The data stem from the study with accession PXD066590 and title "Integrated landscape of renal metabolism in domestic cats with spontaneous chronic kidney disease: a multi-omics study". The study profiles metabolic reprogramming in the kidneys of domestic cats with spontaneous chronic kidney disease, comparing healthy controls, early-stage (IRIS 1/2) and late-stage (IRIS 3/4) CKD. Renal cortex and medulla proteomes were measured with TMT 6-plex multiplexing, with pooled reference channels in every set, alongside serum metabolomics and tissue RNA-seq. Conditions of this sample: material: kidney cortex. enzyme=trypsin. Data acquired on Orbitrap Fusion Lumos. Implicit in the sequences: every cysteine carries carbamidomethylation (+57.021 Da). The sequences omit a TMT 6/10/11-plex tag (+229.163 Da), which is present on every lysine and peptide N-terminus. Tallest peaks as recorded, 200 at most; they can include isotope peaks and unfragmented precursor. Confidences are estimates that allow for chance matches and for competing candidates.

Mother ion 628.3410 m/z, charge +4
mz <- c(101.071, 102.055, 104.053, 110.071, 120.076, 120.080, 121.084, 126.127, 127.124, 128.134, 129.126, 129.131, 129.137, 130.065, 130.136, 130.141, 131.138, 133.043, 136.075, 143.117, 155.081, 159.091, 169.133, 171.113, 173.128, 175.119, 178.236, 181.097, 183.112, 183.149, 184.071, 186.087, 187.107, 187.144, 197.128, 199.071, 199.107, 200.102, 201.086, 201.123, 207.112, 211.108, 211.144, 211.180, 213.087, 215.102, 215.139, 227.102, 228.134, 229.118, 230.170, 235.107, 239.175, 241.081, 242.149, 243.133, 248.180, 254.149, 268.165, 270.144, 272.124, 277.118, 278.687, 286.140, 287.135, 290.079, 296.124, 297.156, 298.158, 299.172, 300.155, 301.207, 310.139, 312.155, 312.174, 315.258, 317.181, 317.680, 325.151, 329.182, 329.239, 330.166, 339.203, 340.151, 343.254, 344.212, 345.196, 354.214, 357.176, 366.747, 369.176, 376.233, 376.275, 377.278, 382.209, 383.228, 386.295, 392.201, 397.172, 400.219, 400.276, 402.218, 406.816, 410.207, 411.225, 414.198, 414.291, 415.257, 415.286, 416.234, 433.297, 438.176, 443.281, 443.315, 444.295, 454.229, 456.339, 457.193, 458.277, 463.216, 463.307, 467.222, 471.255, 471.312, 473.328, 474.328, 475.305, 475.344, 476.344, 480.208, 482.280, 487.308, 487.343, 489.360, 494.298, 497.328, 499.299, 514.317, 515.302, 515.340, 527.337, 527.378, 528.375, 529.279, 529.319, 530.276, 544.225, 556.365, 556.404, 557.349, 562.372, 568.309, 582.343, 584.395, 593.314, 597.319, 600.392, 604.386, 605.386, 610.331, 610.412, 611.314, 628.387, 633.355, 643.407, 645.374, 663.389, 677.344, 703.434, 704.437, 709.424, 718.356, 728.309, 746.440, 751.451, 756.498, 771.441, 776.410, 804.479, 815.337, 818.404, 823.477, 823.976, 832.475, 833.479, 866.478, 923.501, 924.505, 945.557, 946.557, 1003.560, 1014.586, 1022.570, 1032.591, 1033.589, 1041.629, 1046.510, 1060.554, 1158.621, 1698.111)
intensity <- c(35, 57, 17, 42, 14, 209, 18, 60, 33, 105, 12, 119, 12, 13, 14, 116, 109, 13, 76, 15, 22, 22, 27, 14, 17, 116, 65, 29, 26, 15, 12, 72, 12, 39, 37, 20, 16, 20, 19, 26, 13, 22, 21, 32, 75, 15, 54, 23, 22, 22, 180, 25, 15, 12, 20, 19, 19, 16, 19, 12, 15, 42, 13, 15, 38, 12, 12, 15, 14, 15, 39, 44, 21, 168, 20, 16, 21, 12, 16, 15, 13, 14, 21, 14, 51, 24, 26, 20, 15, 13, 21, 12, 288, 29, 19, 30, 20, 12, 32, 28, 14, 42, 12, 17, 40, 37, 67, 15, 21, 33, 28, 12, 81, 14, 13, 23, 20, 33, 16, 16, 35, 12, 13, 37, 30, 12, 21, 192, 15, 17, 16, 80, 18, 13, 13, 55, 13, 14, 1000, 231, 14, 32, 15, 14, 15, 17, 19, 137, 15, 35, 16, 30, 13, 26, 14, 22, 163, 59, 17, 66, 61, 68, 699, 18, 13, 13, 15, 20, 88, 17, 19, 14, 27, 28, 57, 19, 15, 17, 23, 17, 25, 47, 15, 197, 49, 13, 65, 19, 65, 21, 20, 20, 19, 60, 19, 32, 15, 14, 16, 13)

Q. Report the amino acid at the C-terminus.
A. Lysine, symbol K.

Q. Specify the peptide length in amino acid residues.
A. 18 amino acid residues.

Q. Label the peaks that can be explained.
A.
E immonium: 102.055
F immonium: 120.080
F immonium+i: 121.084
reporter ion: 126.127
reporter ion: 127.124
reporter ion: 128.134
reporter ion: 129.126
reporter ion: 129.131
reporter ion: 129.137
reporter ion: 130.136
reporter ion: 130.141
reporter ion: 131.138
cleaved tag: 230.170
internal-VGD: 272.124
internal-SPT: 286.140
internal-EIS-H2O: 312.155
internal-EIS: 330.166
b1: 344.212
y4(2+): 376.233
y1: 376.275
y1+i: 377.278
a2: 415.286
b2: 443.281
internal-PTEE: 457.193
y2: 475.344
y2+i: 476.344
a3: 528.375
b3: 556.365
y3: 604.386
y3+i: 605.386
b4: 703.434
b4+i: 704.437
y4: 751.451
a5: 804.479
b5: 832.475
b5+i: 833.479
y5: 866.478
y6: 923.501
y6+i: 924.505
b6: 945.557
b6+i: 946.557
b7-H2O: 1014.586
y7: 1022.570
b7: 1032.591
b7+i: 1033.589

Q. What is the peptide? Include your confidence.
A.
* NVIFEISPTEEVGDFEVK (prob. 99%)

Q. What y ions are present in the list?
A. y1, y2, y3, y4, y5, y6 and y7.

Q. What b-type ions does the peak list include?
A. b1, b2, b3, b4, b5, b6 and b7.

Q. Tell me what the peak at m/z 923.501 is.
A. For m/z 923.501, the assignment is y6: the last 6 residues (GDFEVK), charge 1+.

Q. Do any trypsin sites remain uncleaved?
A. Missed cleavages: none.